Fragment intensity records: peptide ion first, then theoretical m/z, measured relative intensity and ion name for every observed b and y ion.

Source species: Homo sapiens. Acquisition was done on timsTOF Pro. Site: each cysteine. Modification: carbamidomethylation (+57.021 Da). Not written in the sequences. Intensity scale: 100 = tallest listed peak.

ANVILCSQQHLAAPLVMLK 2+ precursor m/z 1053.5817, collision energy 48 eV
285.156	99	b3
391.237	73	y3
398.240	77	b4
511.324	100	b5
671.354	31	b6
700.443	71	y6
758.387	82	b7
771.480	82	y7
842.517	64	y8
886.445	17	b8
1014.504	43	b9
1092.660	48	y10
1151.563	64	b10
1264.647	48	b11
1335.684	37	b12
1406.721	61	b13

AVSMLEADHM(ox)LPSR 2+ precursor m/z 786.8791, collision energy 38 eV
258.145	84	b3
359.204	97	y3
389.185	29	b4
472.288	73	y4
619.323	61	y5
631.312	81	b6
702.349	90	b7
756.382	97	y6
817.376	30	b8
871.409	100	y7
942.446	63	y8
1071.489	66	y9
1214.554	13	b11

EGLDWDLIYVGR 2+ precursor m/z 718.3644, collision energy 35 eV
415.182	45	b4
494.272	52	y4
601.262	100	b5
607.356	54	y5
716.289	71	b6
720.440	58	y6
835.467	54	y7
942.457	39	b8
1021.547	46	y8
1136.573	62	y9

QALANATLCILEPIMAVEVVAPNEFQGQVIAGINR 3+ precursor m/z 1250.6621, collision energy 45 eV
289.162	39	y2
459.267	100	y4
530.305	48	y5
569.304	82	b6
643.389	83	y6
670.352	73	b7
742.457	53	y7
771.905	66	y14²⁺
783.436	96	b8
807.423	99	y15²⁺
856.958	70	y16²⁺
906.492	89	y17²⁺
927.537	50	y9
943.467	25	b9
971.013	87	y18²⁺
1020.547	65	y19²⁺
1056.551	27	b10
1298.677	45	b12
1331.707	30	y12
1613.839	45	y15

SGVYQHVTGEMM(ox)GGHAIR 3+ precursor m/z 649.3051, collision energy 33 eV
244.129	56	b3
359.240	38	y3
407.193	84	b4
444.713	100	y8²⁺
496.299	52	y4
537.745	81	y10²⁺
610.342	83	y6
637.803	63	y12²⁺
672.310	64	b6
706.332	44	y13²⁺
757.377	60	y7
794.338	75	b15²⁺
888.418	87	y8
901.427	38	y16²⁺
1017.460	45	y9
1074.482	51	y10
1189.531	30	b11
1274.598	32	y12
1450.609	55	b14

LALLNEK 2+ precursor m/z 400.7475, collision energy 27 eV
276.155	28	y2
298.213	55	b3
390.198	100	y3
503.282	69	y4
616.366	47	y5
687.404	76	y6

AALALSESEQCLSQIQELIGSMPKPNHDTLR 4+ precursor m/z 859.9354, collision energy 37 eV
327.203	76	b4
440.287	51	b5
656.361	59	b7
676.841	89	y12²⁺
733.383	64	y13²⁺
743.393	76	b8
789.925	84	y14²⁺
852.432	49	y7
854.446	46	y15²⁺
918.475	60	y16²⁺
975.017	74	y17²⁺
1039.047	39	y18²⁺
1077.580	100	y9
1082.563	68	y19²⁺
1208.620	34	y10
1273.609	46	b12
1352.674	46	y12

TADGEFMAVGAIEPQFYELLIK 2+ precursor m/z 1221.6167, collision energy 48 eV
615.408	93	y5
621.251	37	b6
752.292	100	b7
778.471	90	y6
823.329	77	b8
922.398	92	b9
979.419	38	b10
1050.456	44	b11
1150.651	52	y9
1163.540	79	b12
1279.693	62	y10
1292.583	66	b13
1520.836	84	y13

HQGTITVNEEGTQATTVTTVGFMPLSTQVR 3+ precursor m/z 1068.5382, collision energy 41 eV
400.735	59	y7²⁺
402.246	48	y3
503.294	65	y4
537.278	42	b5
590.326	56	y5
638.326	51	b6
718.882	63	y13²⁺
733.847	66	b14²⁺
737.394	68	b7
784.371	51	b15²⁺
800.462	100	y7
851.437	45	b8
884.429	47	b17²⁺
931.503	39	y8
934.953	46	b18²⁺
980.480	53	b9
985.477	71	b19²⁺
1063.522	42	b21²⁺
1078.571	23	y9
1135.593	27	y10
1137.056	51	b22²⁺
1202.576	74	b23²⁺
1283.645	26	y24²⁺
1401.684	65	b27²⁺
1436.757	49	y13
1466.687	13	b14
1668.782	34	b16

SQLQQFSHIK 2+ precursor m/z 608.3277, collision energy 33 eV
329.182	46	b3
397.256	100	y3
457.241	88	b4
484.288	70	y4
585.299	42	b5
631.356	53	y5
759.415	42	y6
887.473	49	y7
1000.557	83	y8
1069.542	42	b9

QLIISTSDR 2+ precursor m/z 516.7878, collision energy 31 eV
355.234	12	b3
377.178	17	y3
478.226	27	y4
565.258	100	y5
678.342	90	y6
791.426	43	y7
904.510	30	y8

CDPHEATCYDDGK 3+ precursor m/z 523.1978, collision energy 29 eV
319.161	74	y3
320.113	72	b5²⁺
373.118	26	b3
406.156	76	b7²⁺
434.188	65	y4
510.177	47	b4
597.251	89	y5
598.238	66	y10²⁺
639.219	46	b5
646.764	86	y11²⁺
710.256	66	b6
757.282	100	y6
858.330	36	y7
1058.410	45	y9